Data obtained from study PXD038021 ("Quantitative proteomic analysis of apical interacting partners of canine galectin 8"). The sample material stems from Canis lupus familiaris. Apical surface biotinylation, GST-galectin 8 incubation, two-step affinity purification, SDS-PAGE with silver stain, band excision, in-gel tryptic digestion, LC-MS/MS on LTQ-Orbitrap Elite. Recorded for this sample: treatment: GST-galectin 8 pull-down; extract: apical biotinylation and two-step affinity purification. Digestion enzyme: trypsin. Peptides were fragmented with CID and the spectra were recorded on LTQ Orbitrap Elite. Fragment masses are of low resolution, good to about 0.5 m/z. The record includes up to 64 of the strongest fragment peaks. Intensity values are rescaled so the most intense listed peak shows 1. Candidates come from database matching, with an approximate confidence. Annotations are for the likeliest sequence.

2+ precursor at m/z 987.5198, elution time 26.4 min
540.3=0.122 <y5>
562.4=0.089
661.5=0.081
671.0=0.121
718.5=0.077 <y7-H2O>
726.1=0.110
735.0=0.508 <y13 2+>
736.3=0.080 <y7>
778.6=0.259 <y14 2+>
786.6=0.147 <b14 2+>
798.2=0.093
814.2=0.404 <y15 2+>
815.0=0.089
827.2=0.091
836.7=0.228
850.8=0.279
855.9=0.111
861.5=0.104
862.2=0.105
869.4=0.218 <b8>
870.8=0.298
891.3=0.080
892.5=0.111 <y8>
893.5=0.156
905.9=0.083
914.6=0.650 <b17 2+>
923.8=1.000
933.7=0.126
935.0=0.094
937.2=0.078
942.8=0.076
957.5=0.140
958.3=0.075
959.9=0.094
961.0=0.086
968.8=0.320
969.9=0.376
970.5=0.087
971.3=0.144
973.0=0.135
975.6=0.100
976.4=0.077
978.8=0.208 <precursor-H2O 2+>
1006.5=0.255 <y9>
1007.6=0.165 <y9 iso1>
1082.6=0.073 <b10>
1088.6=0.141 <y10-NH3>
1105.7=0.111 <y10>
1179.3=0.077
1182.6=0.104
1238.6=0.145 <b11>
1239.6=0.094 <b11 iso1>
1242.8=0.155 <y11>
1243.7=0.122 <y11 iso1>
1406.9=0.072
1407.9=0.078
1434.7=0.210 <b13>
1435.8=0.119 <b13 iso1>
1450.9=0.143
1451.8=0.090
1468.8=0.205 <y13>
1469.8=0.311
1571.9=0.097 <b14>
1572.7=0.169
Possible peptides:
1. AYLASPEHVNRPVHGAQK | 99%
Modifications: none | Formula: C87H136N28O25 | Mass error: +1.0 ppm | Intensity explained: 43% | Cleavages seen: 11 of 17 | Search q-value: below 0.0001 | Measured neutral mass: 1973.025 Da | Residues whose order the peaks leave open: A1-L3, P6-E7, P12-V13, G15-Q17